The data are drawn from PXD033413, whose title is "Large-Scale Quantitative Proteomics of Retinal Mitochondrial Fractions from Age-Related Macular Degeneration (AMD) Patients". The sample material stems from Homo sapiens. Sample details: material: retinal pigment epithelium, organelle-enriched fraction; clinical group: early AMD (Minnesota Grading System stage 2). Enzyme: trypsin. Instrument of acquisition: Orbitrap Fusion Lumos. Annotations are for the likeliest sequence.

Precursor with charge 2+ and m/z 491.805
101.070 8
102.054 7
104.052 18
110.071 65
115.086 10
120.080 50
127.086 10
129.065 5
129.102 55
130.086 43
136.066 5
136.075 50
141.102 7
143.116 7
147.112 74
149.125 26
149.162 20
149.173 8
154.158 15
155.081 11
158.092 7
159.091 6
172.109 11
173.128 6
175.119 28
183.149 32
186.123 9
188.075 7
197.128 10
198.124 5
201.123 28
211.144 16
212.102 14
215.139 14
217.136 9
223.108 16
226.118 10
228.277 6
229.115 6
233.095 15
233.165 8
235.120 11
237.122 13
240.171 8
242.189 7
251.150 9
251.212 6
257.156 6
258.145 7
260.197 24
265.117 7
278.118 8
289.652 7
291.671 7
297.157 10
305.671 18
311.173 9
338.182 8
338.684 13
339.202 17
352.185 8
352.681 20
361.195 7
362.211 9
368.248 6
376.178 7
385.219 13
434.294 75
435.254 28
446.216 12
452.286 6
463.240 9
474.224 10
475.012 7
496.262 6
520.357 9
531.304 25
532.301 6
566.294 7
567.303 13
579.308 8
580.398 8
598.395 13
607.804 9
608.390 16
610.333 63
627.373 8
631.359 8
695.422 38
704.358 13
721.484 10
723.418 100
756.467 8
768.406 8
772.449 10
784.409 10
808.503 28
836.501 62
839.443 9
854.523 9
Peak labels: {"y1": 147.112, "y2": 260.197, "y5": 598.395, "y7": 854.523, "b2": 257.156, "b3": 385.219, "b5": 610.333, "b5²⁺": 305.671, "b6": 723.418, "b6²⁺": 362.211, "b7": 836.501, "y1-H2O": 129.102, "y1-NH3": 130.086, "y2-H2O": 242.189, "b5-NH3²⁺": 297.157, "a6": 695.422, "a7": 808.503, "int PQL": 339.202, "int PQLL": 452.286, "Q immonium": 101.070}
Ranked matches:
- KQQPQLLK [strong]
Modifications: none | Elemental formula: C44H79N13O12 | Monoisotopic mass: 981.5971 Da | Share of listed intensity explained: 36% | Backbone bonds with an ion: 6 of 7 | Source protein: Tyrosine-protein phosphatase non-receptor type 13 (PTPN13, Q12923) | Protein's organism: Homo sapiens | Residues the ladder does not order: P4-Q5